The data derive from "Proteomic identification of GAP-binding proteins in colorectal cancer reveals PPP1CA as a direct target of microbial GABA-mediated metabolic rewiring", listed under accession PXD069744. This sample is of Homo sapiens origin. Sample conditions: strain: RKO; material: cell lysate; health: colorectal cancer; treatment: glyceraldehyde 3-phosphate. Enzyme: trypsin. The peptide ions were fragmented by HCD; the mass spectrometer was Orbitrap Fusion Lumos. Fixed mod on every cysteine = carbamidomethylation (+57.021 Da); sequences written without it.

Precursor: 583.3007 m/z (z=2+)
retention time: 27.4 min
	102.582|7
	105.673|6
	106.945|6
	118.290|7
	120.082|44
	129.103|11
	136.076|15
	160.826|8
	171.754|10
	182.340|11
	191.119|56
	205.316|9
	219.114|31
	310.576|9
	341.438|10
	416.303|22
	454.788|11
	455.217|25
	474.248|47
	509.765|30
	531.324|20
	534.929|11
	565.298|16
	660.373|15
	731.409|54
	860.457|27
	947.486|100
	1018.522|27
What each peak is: 416.303 y_3 +KIR | 531.324 y_4 +D | 660.373 y_5 +E | 731.409 y_6 +A | 860.457 y_7 +E | 947.486 y_8 +S | 474.248 y_8 2+ | 1018.522 y_9 +A | 509.765 y_9 2+ | 219.114 b_2 +FA | 191.119 a_2 | 120.082 imm. F
Putative peptide: FASEAEDKIR
How sure: 0.99
Modified residues: none
Chemical formula: C50H80N14O18
Monoisotopic mass: 1164.5775 Da
Share of listed intensity explained: 73%
Species: Homo sapiens
Measured neutral mass: 1164.587 Da
Order not fixed by the main ion series: K8-R10